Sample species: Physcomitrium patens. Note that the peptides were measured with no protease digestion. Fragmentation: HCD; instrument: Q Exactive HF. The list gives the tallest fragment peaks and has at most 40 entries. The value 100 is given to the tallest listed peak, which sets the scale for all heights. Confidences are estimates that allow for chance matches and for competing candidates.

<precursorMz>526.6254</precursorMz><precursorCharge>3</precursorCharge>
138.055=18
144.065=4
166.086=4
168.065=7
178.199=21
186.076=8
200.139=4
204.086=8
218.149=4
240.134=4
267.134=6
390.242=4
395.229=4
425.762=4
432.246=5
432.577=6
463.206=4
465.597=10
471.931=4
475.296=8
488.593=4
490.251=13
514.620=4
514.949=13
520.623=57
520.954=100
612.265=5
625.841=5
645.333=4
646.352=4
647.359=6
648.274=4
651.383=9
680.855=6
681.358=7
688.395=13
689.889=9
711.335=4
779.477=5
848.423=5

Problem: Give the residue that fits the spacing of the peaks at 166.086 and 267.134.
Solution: Difference 101.048, in line with threonine (T) (residue mass 101.048).

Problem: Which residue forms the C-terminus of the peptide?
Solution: F (phenylalanine).

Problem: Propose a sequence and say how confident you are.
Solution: QAKADDVAKGAKKTF
Estimated probability: 99%
Next best: none close

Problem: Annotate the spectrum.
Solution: 166.086 is y1; 200.139 is int. AK; 267.134 is y2; 390.242 is y7++; 395.229 is y3; 425.762 is y8++; 475.296 is y9++; 520.623 is parent-H2O+++; 520.954 is parent-NH3+++; 612.265 is b6-NH3; 625.841 is y12++; 651.383 is y6; 689.889 is y13++; 711.335 is b7-NH3; 779.477 is y7

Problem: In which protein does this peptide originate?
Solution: Uncharacterized protein (LOC112281944, A9RJU4), residues 195 to 209.